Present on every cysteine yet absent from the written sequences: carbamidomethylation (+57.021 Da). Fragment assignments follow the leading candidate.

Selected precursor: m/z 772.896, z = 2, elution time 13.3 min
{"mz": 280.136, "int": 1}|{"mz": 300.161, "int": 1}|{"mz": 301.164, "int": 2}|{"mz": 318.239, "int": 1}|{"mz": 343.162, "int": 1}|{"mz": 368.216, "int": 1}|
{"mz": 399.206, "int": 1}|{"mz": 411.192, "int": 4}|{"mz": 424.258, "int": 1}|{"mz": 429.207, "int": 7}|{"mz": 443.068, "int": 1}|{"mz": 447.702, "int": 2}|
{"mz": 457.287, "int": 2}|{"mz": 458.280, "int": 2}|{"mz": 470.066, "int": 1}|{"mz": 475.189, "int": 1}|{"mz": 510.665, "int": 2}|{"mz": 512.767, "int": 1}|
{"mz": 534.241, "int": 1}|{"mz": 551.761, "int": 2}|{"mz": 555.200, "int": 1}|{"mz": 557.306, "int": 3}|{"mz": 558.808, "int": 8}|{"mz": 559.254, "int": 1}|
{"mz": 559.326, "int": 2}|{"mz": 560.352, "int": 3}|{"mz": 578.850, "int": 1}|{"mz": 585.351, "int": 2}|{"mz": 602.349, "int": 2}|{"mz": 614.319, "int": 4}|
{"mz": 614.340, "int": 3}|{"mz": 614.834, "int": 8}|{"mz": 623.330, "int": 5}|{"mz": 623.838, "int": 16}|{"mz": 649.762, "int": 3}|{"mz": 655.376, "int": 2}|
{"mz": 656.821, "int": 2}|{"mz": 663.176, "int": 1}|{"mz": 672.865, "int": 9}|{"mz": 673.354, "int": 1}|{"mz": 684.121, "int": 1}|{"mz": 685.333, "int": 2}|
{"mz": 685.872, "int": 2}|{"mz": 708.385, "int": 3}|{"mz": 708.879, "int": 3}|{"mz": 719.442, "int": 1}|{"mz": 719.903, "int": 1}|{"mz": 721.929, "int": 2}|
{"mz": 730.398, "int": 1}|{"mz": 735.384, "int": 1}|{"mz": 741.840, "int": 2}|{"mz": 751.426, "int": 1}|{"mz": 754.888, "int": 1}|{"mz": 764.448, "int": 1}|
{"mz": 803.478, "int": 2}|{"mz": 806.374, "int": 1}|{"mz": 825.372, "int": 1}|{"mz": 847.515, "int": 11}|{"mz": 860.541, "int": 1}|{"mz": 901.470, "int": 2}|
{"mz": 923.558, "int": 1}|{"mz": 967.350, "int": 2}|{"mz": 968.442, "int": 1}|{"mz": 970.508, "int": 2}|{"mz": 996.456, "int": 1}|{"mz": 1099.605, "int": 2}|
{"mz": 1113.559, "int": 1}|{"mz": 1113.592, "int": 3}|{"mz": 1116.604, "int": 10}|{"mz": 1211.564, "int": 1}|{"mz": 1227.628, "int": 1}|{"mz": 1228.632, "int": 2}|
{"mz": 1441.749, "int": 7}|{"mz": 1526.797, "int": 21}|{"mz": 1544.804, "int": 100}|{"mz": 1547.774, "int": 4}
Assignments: 1544.804 precursor, 1116.604 y10, 672.865 y12^2, 558.808 y10^2, 429.207 b4, 623.330 y11^2, 614.319 y11-18^2, 411.192 b4-18, 560.352 y5, 708.385 y13^2, 1228.632 y11-17, 803.478 y7, 968.442 b9-17, 1113.559 b10, 1211.564 b11-17, 300.161 b3
Putative peptide: EAVEPDTKDKDGLK [0.90]
Formula: C65H109N17O26; Calculated monoisotopic mass: 1543.7730 Da; Residues the ladder does not order: P5-T7, K8-D9, D11-K14

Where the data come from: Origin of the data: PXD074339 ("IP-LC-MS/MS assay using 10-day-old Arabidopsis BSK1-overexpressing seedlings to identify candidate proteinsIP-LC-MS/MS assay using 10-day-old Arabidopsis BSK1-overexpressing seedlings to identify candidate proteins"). Source organism: Arabidopsis thaliana. Sample details: material: seedlings; time: 10 days; extract: anti-GFP immunoprecipitation. The digest was prepared with trypsin. MS instrument: timsTOF Pro | fragmentation: CID.